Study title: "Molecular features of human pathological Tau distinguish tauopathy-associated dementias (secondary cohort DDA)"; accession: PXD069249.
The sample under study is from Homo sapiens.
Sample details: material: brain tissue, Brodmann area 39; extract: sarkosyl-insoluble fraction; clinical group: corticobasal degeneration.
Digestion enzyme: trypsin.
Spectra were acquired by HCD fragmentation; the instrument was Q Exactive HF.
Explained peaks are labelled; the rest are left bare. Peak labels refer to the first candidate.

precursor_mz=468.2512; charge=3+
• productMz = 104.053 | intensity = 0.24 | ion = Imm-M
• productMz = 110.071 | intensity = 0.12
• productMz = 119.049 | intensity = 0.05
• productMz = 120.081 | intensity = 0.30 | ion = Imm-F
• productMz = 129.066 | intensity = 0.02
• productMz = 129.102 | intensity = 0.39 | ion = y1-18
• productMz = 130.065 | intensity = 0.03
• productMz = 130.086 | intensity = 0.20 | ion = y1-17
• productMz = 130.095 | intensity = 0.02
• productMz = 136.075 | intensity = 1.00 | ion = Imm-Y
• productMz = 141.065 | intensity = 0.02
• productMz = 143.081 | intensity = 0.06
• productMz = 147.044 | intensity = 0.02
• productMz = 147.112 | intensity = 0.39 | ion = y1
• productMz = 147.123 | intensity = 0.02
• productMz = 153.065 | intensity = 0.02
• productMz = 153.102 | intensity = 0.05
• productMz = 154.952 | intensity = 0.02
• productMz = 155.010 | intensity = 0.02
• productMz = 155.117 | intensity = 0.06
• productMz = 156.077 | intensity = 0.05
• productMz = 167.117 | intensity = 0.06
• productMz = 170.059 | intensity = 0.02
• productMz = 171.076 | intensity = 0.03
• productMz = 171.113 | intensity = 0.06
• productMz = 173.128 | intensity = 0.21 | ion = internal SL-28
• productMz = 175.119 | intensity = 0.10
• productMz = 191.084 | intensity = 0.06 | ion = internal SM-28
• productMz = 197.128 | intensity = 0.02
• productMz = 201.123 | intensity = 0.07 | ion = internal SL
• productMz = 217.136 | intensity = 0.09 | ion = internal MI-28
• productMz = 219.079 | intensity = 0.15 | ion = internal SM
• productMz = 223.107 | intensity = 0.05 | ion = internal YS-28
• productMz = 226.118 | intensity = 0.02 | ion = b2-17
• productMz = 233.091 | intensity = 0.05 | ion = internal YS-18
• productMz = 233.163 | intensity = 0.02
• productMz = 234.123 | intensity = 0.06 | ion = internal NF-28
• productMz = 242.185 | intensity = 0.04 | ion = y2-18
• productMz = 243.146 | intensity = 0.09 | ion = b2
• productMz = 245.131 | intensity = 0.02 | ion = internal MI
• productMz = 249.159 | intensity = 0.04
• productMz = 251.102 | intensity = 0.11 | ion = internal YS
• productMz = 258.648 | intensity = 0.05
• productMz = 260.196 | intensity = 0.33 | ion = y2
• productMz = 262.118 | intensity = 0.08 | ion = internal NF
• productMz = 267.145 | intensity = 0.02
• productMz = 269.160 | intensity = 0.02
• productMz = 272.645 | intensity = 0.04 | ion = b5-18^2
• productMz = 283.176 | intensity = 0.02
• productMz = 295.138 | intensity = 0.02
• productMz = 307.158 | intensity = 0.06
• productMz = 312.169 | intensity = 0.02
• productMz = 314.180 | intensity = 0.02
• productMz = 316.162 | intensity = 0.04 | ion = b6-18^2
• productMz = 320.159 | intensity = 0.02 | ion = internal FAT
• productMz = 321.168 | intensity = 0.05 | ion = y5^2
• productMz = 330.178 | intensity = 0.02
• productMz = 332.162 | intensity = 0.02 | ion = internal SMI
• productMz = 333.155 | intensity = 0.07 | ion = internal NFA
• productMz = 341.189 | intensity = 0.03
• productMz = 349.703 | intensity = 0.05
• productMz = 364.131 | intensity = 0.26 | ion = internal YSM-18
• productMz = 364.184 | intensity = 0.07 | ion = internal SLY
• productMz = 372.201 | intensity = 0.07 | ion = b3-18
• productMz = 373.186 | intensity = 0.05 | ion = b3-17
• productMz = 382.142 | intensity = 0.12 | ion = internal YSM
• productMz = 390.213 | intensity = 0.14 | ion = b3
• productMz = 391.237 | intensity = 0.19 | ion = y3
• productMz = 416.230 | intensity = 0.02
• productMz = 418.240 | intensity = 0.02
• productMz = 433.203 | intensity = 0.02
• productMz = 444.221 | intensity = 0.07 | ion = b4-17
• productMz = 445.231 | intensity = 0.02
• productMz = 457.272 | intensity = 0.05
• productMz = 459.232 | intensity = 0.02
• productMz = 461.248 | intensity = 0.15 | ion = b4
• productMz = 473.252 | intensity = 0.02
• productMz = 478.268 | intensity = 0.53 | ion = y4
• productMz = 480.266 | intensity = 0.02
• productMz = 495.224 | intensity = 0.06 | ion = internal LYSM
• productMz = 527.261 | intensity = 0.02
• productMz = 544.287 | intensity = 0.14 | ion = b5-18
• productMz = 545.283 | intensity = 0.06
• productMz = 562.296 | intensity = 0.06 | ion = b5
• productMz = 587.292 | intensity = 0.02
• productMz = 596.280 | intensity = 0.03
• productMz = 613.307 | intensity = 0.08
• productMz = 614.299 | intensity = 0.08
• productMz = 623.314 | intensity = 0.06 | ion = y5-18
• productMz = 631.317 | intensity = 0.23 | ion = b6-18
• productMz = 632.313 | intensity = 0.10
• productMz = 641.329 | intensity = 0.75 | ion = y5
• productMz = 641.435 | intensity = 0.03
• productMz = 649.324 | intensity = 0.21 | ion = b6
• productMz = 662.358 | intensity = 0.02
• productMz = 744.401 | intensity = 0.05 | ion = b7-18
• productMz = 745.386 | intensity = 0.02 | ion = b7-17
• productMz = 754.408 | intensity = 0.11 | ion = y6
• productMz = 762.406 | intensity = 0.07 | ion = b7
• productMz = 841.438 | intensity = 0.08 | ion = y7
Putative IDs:
  KNFATSLYSMIK	0.99
Calculated mass: 1401.7326 Da; Precursor error: -0.6 ppm; Explained intensity: 81%; Bond coverage: 10 of 11; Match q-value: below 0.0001; Protein: Annexin A5 (ANXA5, P08758); Position in protein: 290-301; Measured neutral mass: 1401.732 Da; Order not fixed by the main ion series: K1-N2